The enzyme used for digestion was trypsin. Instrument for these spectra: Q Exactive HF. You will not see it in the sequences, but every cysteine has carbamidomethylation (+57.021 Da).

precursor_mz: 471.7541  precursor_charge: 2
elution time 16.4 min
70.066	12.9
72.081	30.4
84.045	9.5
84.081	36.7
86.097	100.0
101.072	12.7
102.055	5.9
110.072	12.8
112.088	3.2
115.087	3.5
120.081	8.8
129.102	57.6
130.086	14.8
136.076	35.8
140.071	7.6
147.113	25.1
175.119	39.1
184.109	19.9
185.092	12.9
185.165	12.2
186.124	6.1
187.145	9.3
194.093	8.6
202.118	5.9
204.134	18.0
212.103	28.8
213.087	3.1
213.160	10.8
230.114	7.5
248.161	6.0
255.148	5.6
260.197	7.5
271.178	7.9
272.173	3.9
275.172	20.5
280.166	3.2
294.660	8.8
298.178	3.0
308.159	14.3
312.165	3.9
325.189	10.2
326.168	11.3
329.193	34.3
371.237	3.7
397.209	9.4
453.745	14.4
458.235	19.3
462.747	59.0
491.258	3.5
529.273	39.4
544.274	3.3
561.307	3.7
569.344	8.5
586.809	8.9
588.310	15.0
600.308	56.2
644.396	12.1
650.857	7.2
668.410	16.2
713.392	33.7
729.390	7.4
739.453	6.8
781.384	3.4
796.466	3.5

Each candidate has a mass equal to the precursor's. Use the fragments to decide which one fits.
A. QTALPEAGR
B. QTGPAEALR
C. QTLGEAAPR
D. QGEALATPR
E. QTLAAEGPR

E, namely QTLAAEGPR. Matching b and y ions: 4 for A, 4 for B, 5 for C, 2 for D and 8 for E.

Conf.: probable
Matched peaks: {"y1": 175.12, "y2": 272.17, "y3": 329.19, "y4": 458.24, "y5": 529.27, "y6": 600.31, "y7": 713.39, "b2": 230.11, "y2-NH3": 255.15, "y3-NH3": 312.17, "b2-H2O": 212.10, "b2-NH3": 213.09, "b3-H2O": 325.19, "b3-NH3": 326.17, "b4-NH3": 397.21, "a1": 101.07, "a2": 202.12, "precursor-H2O^2+": 462.75, "imm. P": 70.07, "imm. E-H2O": 84.05, "imm. L/I": 86.10, "imm. E": 102.06, "imm. R-NH3": 112.09}